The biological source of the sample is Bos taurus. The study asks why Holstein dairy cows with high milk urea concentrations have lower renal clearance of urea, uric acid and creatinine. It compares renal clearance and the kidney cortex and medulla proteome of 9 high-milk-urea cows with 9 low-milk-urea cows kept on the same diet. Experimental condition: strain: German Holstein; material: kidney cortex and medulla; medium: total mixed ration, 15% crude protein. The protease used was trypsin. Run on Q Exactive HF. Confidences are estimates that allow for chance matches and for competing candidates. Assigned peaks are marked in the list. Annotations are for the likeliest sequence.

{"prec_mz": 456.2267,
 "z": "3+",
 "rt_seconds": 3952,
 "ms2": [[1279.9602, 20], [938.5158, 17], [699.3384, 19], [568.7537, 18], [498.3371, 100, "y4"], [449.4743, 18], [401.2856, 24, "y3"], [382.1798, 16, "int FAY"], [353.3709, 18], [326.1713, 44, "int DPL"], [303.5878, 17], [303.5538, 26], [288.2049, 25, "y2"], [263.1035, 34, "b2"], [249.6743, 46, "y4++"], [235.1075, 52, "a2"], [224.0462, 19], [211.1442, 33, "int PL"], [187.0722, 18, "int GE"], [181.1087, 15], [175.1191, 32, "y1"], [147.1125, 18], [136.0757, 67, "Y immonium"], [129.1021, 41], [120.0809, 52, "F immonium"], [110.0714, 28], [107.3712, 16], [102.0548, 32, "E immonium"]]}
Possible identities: {"DFAYGEADPLIR": 0.90}
Formula: C62H91N15O20
Calculated mass: 1365.6565 Da
Precursor mass error: +1.3 ppm
Matched intensity: 66%
Bonds covered: 5 of 11
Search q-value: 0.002
Source protein: Tubulin tyrosine ligase like 12 (TTLL12, Q08E58)
Protein positions: 252-263
Measured neutral mass: 1365.658 Da
Order not fixed by the main ion series: D1-F2, A3-D8